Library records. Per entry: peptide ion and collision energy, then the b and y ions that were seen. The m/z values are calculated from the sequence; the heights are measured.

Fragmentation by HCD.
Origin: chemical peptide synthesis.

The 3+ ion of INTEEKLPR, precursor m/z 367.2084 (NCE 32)
136.589 (1) y2(2+);
175.119 (30) y1;
228.134 (6) b2;
257.179 (4) y4(2+);
272.172 (100) y2;
321.700 (7) y5(2+);
329.182 (1) b3;
385.256 (64) y3;
386.222 (3) y6(2+);
414.727 (2) b7(2+);
436.745 (37) y7(2+);
458.225 (1) b4;
463.253 (2) b8(2+);
493.767 (19) y8(2+);
513.351 (60) y4;
642.393 (77) y5;
715.362 (2) b6;
771.436 (50) y6;
872.484 (6) y7

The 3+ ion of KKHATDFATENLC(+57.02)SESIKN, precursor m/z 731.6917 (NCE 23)
129.102 (55) b2(2+);
133.061 (21) y1;
257.197 (9) b2;
261.156 (55) y2;
341.188 (3) b6(2+);
374.240 (8) y3;
394.256 (2) b3;
414.722 (9) b7(2+);
419.192 (11) y7(2+);
450.240 (32) b8(2+);
461.272 (19) y4;
465.293 (4) b4;
475.734 (9) y8(2+);
500.764 (33) b9(2+);
532.756 (8) y9(2+);
565.285 (46) b10(2+);
566.341 (2) b5;
590.314 (10) y5;
597.277 (4) y10(2+);
622.307 (61) b11(2+);
647.801 (8) y11(2+);
677.346 (41) y6;
678.849 (100) b12(2+);
681.368 (10) b6;
683.319 (2) y12(2+);
756.854 (6) y13(2+);
758.864 (35) b13(2+);
802.380 (9) b14(2+);
828.436 (5) b7;
837.377 (80) y7;
866.902 (19) b15(2+);
899.473 (14) b8;
910.418 (18) b16(2+);
950.461 (24) y8;
966.960 (62) b17(2+);
968.939 (6) y17(2+);
1000.521 (7) b9;
1031.007 (17) b18(2+);
1032.986 (2) y18(2+);
1064.504 (26) y9;
1129.564 (8) b10;
1193.547 (9) y10;
1243.607 (4) b11;
1294.594 (7) y11;
1356.691 (2) b12

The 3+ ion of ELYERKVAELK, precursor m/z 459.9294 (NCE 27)
147.113 (18) y1;
243.134 (7) b2;
260.197 (40) y2;
280.176 (2) y5(2+);
344.224 (1) y6(2+);
389.239 (2) y3;
406.197 (1) b3;
422.274 (18) y7(2+);
459.756 (2) b7(2+);
460.277 (37) y4;
486.795 (22) y8(2+);
495.274 (6) b8(2+);
559.345 (11) y5;
568.327 (100) y9(2+);
616.338 (13) b10(2+);
624.869 (14) y10(2+);
687.440 (1) y6;
691.341 (1) b5;
819.436 (2) b6;
918.504 (1) b7;
989.541 (4) b8

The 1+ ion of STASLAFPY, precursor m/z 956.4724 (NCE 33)
182.081 (3) y1;
189.087 (5) b2;
260.124 (10) b3;
279.134 (100) y2;
347.156 (12) b4;
426.202 (36) y3;
460.240 (13) b5;
531.277 (25) b6;
678.346 (5) b7

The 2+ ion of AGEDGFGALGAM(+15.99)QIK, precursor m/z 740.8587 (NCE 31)
129.066 (18) b2;
147.113 (20) y1;
258.108 (17) b3;
260.197 (11) y2;
373.135 (7) b4;
388.255 (11) y3;
430.157 (13) b5;
526.284 (2) y10(2+);
535.291 (17) y4;
577.225 (5) b6;
606.328 (12) y5;
612.308 (6) y12(2+);
634.247 (2) b7;
663.349 (92) y6;
676.829 (7) y13(2+);
705.284 (8) b8;
776.433 (68) y7;
818.368 (5) b9;
847.471 (32) y8;
904.492 (100) y9;
1051.560 (38) y10;
1108.582 (20) y11;
1223.609 (26) y12

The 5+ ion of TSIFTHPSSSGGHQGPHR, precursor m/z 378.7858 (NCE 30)
175.119 (32) y1;
189.087 (16) b2;
244.461 (4) y6(3+);
366.188 (10) y6(2+);
394.699 (5) y7(2+);
401.859 (14) y12(3+);
409.231 (13) y3;
423.210 (11) y8(2+);
447.545 (24) y13(3+);
466.252 (49) y4;
466.726 (16) y9(2+);
481.228 (6) y14(3+);
510.242 (22) y10(2+);
530.250 (8) y15(3+);
553.758 (28) y11(2+);
594.311 (30) y5;
602.284 (100) y12(2+);
670.814 (10) y13(2+);
731.370 (7) y6;
845.413 (7) y8;
858.398 (6) b17(2+);
932.445 (8) y9;
1019.477 (8) y10;
1106.509 (6) y11

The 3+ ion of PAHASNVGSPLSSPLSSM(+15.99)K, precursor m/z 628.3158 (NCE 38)
147.113 (16) y1;
169.097 (10) b2;
232.616 (2) b5(2+);
289.638 (12) b6(2+);
294.148 (17) y2;
306.156 (33) b3;
339.172 (15) b7(2+);
339.678 (36) y6(2+);
367.683 (12) b8(2+);
377.193 (29) b4;
381.180 (27) y3;
383.194 (4) y7(2+);
411.199 (11) b9(2+);
459.725 (11) b10(2+);
464.225 (20) b5;
468.212 (47) y4;
531.779 (15) y10(2+);
575.295 (3) y11(2+);
578.268 (74) b6;
581.296 (19) y5;
677.337 (44) b7;
678.349 (100) y6;
734.358 (37) b8;
765.381 (34) y7;
821.390 (69) b9;
852.413 (72) y8;
965.497 (18) y9;
1031.527 (4) b11;
1062.550 (15) y10

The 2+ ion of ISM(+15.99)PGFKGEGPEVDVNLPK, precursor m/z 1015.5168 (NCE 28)
147.113 (2) y1;
244.166 (76) y2;
348.159 (7) b3;
357.250 (13) y3;
471.293 (13) y4;
502.233 (2) b5;
570.361 (24) y5;
649.301 (9) b6;
673.326 (5) b13(2+);
685.388 (6) y6;
691.370 (2) y13(2+);
730.840 (11) b14(2+);
764.904 (2) y14(2+);
777.396 (7) b7;
780.374 (7) b15(2+);
784.456 (5) y7;
834.418 (2) b8;
837.396 (14) b16(2+);
841.941 (100) y16(2+);
893.938 (22) b17(2+);
915.459 (19) y17(2+);
958.975 (11) y18(2+);
963.460 (11) b9;
1010.552 (9) y9;
1020.482 (2) b10;
1067.573 (18) y10;
1117.535 (2) b11;
1196.616 (5) y11;
1253.637 (38) y12;
1345.646 (2) b13;
1381.732 (11) y13;
1460.673 (8) b14;
1673.784 (2) b16;
1682.875 (4) y16;
1786.868 (5) b17

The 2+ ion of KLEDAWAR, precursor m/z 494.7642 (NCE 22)
175.119 (3) y1;
242.186 (8) b2;
246.156 (1) y2;
371.229 (3) b3;
430.717 (2) y7(2+);
432.235 (2) y3;
486.256 (100) b4;
503.272 (14) y4;
557.293 (1) b5;
618.299 (9) y5;
743.372 (1) b6;
747.342 (27) y6;
814.409 (2) b7;
860.426 (31) y7

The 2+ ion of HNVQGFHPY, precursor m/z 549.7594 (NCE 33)
182.081 (3) y1;
252.109 (28) b2;
279.134 (100) y2;
351.178 (8) b3;
410.696 (13) b7(2+);
416.193 (8) y3;
424.208 (1) y7(2+);
459.222 (2) b8(2+);
479.236 (8) b4;
536.258 (7) b5;
620.283 (6) y5;
683.326 (36) b6;
748.341 (4) y6;
820.385 (27) b7;
847.410 (12) y7;
961.453 (17) y8

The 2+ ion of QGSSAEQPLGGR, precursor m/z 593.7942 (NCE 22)
175.119 (2) y1;
186.087 (9) b2;
232.140 (5) y2;
273.119 (7) b3;
289.162 (25) y3;
314.182 (1) y6(2+);
360.151 (3) b4;
378.704 (1) y7(2+);
402.246 (3) y4;
414.222 (1) y8(2+);
431.188 (5) b5;
457.738 (3) y9(2+);
499.299 (100) y5;
501.254 (4) y10(2+);
529.765 (2) y11(2+);
560.231 (12) b6;
627.357 (33) y6;
688.290 (9) b7;
756.400 (25) y7;
785.342 (1) b8;
827.437 (10) y8;
898.427 (3) b9;
914.469 (9) y9;
955.448 (1) b10;
1001.501 (6) y10;
1058.522 (3) y11